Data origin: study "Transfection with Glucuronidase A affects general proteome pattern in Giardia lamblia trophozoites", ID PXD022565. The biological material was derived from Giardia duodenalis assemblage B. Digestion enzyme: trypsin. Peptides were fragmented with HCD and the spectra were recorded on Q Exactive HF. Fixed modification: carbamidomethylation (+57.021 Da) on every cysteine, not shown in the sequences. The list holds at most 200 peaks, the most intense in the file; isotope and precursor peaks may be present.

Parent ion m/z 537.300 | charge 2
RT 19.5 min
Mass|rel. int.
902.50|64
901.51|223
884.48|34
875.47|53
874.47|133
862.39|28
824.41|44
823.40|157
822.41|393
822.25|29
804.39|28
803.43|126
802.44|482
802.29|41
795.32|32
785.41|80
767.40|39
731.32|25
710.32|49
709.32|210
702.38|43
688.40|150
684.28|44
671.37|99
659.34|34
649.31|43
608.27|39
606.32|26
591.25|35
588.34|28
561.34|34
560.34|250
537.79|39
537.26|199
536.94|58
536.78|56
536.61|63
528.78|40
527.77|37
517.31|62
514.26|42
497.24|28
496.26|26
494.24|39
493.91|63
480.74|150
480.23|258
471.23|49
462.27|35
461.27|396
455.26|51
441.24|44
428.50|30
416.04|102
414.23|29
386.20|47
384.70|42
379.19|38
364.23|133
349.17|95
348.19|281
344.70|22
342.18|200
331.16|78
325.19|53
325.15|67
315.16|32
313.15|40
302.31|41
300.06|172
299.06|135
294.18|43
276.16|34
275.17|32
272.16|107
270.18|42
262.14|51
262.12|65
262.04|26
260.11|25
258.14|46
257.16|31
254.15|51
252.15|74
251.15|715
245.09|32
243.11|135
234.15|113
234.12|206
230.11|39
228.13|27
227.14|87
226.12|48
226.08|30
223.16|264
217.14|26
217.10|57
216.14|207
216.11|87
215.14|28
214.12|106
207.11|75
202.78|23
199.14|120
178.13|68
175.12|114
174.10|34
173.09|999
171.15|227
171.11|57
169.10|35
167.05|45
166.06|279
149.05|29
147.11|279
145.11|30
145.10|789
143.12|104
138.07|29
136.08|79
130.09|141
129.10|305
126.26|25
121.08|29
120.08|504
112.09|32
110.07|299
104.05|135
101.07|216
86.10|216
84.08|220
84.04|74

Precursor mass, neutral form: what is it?
It is 1072.585 Da, since (m/z − 1.00728) × 2 gives that value.

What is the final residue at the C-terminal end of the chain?
K, that is, lysine.

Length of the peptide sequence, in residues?
A total of 10 residues.

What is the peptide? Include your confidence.
1. TAVNQVINSK - 99%

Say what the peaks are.
b2 173.09, a2 145.10, y7 802.44, y4 461.27, y1-H2O 129.10, y3 348.19, y1 147.11, y5 560.34, y8 901.51, immonium K-NH3 84.08, immonium L/I 86.10, immonium Q 101.07, y2-H2O 216.14, VNQ internal 342.18, y6 688.40, y1-NH3 130.09, y2 234.15, b3 272.16, y6-NH3 671.37, y7-NH3 785.41, y3-NH3 331.16, immonium Q-NH3 84.04, b3-H2O 254.15, NQVI internal 455.26, b4 386.20, VNQV internal 441.24, b5 514.26, y4 isotope 462.27, b2 isotope 174.10, y5 isotope 561.34, y8-NH3 884.48, b5-NH3 497.24, y6^2 344.70
Further peaks fit a co-eluting peptide: VVATNASLAAR/2 at m/z 536.81, with y1 175.12, b2 199.14, b3 270.18, y5 517.31, y6 588.34, y8 803.43, y9 874.47